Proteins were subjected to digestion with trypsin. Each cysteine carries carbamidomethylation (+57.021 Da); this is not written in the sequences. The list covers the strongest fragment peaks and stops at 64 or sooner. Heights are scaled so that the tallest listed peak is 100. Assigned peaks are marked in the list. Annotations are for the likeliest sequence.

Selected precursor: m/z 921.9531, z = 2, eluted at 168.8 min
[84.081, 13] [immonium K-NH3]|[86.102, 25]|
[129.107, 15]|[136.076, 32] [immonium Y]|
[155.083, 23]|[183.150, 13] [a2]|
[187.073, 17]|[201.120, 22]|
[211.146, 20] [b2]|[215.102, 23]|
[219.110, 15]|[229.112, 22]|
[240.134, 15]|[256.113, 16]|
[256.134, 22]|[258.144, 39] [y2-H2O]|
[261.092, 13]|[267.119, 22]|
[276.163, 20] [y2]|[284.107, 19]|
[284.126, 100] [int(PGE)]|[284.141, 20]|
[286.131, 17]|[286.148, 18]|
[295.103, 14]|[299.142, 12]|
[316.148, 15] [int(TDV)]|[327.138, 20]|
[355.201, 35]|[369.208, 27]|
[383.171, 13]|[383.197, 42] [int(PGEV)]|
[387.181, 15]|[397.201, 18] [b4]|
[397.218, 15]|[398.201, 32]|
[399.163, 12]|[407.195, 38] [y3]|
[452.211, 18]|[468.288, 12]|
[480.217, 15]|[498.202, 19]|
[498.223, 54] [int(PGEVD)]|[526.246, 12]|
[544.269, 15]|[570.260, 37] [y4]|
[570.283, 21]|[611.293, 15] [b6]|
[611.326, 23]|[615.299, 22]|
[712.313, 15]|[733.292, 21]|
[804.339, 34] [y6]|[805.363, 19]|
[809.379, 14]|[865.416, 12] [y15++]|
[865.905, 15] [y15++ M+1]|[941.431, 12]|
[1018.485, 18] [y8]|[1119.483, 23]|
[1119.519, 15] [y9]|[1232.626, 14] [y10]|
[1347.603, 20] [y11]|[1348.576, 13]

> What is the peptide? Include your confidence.
LPGEVDITDVAYYMEK
Confidence: 99%

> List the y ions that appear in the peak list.
y2, y3, y4, y6, y8, y9, y10, y11 and y15.

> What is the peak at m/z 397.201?
At m/z 397.201: b4, corresponding to the first 4 residues (LPGE), charge 1+.

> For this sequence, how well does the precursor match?
From the calculated m/z, 921.9451, an error of +8.6 ppm follows.

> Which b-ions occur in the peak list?
b2, b4 and b6.